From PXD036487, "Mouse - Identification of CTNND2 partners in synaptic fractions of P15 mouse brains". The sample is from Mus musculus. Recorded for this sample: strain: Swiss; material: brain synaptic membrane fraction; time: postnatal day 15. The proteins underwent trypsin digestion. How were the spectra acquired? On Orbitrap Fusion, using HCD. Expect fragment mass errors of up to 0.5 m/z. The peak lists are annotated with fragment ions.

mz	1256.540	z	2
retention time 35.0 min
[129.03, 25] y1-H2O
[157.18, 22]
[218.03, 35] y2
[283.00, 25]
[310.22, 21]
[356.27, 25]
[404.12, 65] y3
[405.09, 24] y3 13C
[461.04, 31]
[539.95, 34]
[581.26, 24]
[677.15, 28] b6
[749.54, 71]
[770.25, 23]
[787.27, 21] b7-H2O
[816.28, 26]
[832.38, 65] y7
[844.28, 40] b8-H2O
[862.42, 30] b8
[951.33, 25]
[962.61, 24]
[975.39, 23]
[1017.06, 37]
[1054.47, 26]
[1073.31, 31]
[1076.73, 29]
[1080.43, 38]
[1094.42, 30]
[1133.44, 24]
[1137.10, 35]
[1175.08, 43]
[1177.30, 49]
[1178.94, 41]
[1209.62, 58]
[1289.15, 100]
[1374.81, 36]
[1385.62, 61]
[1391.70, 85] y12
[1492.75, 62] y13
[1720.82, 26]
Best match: STEEDDQGSATSQTNEQNSVWAK
Confidence in the match: 90%
Close rivals: none
Modified residues: none
Chemical formula: C100H154N30O46
Matched intensity: 32%
Bond coverage: 7 of 22
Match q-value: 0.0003
Organism: Mus musculus
Residues the ladder does not order: S1-D6, Q7-G8, S9-A10, S12-E16, Q17-V20, A22-K23